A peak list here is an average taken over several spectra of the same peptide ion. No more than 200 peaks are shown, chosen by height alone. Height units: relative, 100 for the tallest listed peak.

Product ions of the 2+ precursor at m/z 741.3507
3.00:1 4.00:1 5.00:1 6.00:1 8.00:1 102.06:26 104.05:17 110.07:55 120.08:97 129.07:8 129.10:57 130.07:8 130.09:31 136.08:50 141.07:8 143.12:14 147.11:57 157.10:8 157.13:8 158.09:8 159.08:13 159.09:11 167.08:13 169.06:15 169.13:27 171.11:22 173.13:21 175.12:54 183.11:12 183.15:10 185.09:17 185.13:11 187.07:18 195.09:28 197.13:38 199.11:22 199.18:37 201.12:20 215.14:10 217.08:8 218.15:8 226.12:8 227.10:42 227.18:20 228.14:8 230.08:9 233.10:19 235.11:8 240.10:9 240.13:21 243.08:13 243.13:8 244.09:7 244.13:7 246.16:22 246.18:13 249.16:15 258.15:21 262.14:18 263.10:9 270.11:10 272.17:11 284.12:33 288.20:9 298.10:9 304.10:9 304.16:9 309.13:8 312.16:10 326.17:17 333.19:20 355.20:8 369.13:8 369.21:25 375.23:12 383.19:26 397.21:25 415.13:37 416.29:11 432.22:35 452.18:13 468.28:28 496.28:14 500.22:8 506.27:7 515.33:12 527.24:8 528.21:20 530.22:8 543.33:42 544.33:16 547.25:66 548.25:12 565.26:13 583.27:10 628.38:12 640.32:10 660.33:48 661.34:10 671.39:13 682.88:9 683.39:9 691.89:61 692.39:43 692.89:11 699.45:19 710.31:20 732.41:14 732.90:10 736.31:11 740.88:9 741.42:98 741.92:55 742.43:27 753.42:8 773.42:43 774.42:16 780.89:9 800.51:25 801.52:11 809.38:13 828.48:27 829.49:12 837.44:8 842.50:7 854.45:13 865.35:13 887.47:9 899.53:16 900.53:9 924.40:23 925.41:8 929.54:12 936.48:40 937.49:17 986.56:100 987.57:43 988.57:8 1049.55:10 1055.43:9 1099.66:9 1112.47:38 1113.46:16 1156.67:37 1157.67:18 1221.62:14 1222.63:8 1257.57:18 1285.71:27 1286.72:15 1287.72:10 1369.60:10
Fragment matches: y1 at 175.12; y2 at 246.16; y4 at 432.22; y5 at 547.25; y6 at 660.33; y7 at 773.42; y8 at 936.48; y9 at 1049.55; y11 at 1221.62; y1-NH3 at 158.09; y5-NH3 at 530.22; b2-H2O at 243.08; b4-H2O at 415.13; b5-H2O at 528.21; a1 at 102.06; a2 at 233.10; int(MGD) at 304.10; Imm-M at 104.05; Imm-Y at 136.08; y5 13C at 548.25; y6 13C at 661.34; y7 13C at 774.42; y8 13C at 937.49; y11 13C at 1222.63
Best match: EMGDLYLIN(+0.98)GEAR
Reliability: very strong
Mods: deamidation on N9
Chemical formula: C63H100N16O23S
Share of listed intensity explained: 20%
Cleavages seen: 9 of 12
Organism: Escherichia coli
Stretches of unproven order: E1-M2, G3-D4, G10-E11

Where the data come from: The sample was sourced from Escherichia coli. Fragmentation | HCD.